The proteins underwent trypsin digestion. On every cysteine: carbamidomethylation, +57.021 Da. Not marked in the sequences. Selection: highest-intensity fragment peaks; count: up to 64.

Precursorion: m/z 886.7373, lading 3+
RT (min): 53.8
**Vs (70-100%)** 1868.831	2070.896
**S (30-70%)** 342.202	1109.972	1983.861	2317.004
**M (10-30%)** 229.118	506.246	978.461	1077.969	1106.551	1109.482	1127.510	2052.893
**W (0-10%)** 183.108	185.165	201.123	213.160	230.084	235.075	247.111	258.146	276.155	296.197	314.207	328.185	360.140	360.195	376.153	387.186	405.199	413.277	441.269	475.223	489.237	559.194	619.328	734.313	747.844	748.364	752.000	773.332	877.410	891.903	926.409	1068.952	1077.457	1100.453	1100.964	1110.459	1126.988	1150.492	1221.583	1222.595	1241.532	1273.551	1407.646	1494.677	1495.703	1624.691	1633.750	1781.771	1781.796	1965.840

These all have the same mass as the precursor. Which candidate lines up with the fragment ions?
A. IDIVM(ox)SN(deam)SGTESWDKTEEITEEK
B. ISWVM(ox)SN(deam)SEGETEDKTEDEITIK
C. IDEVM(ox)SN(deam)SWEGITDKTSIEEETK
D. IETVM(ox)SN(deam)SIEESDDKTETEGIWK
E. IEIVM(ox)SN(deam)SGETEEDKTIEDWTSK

Pick A, IDIVM(ox)SN(deam)SGTESWDKTEEITEEK. Matched fragment ions of the b and y series: 22 for A, 1 for B, 3 for C, 0 for D and 2 for E.

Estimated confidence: 0.90
Peak assignments: y18 at 2070.896 | y16 at 1868.831 | y17 at 1983.861 | b3 at 342.202 | y20 at 2317.004 | b2 at 229.118 | y18-H2O at 2052.893 | y4 at 506.246 | y9 at 1106.551 | y8 at 978.461 | y19++ at 1109.482 | b20++ at 1127.510 | b16 at 1781.796 | a2 at 201.123 | y2 at 276.155 | int. DIVM(ox) at 475.223 | y19-NH3++ at 1100.964 | int. IV-CO at 185.165 | y11 at 1407.646 | y6 at 748.364 | y2-H2O at 258.146 | b4 at 441.269 | int. VM(ox) at 247.111 | int. DIV at 328.185 | y10 isotope at 1222.595 | y10 at 1221.583 | y12 at 1494.677 | y17-H2O at 1965.840 | y20-NH3++ at 1150.492 | y5 at 619.328 | y3-H2O at 387.186 | a4 at 413.277 | b7-NH3 at 773.332 | int. IV at 213.160 | y16-NH3++ at 926.409 | int. IVM(ox) at 360.195 | a3 at 314.207 | b8 at 877.410 | y3 at 405.199 | int. M(ox)S at 235.075 | int. TEE at 360.140 | y12++ at 747.844 | y19-H2O++ at 1100.453